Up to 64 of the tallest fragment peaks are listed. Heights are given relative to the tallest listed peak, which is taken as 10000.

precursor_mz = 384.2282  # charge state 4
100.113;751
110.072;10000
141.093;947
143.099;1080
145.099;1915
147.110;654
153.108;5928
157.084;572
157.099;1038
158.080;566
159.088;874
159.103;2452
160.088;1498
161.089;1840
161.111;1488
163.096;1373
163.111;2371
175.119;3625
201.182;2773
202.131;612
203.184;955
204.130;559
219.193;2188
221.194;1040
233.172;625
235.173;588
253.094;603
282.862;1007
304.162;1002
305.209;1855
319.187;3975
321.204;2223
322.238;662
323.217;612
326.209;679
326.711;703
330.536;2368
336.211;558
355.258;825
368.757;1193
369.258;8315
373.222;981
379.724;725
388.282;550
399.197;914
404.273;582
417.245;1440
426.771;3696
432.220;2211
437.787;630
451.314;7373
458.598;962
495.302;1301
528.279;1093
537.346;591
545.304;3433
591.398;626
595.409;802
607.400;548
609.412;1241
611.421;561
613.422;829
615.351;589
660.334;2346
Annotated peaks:
110.072  Imm-H
369.258  b1^2
175.119  y1
545.304  y4
330.536  b3^3
660.334  y5
417.245  y3
495.302  b3^2
528.279  y4-NH3
304.162  y2
373.222  b4^3
399.197  y6^2
379.724  precursor-H2O^4
437.787  b2^2
Peptide call: (+304.21)-K(+304.21)HDQLER (prob. 99%)
PTMs: an iTRAQ 8-plex tag on the N-terminus and an iTRAQ 8-plex tag on K1
Chemical formula: C52[13C]14H112N20[15N]2O19
Monoisotopic mass: 1532.8884 Da
Intensity explained: 35%
Backbone bonds with an ion: 6 of 6
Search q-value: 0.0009
Precursor neutral mass: 1532.884 Da
Order not shown by the fragments: none

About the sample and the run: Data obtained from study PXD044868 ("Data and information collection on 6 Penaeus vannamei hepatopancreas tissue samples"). This one is from Penaeus vannamei. Conditions of this sample: material: hepatopancreas; treatment: white spot syndrome virus infection; time: 12 h post infection. Proteins were proteolysed with trypsin. Recorded on Q Exactive HF.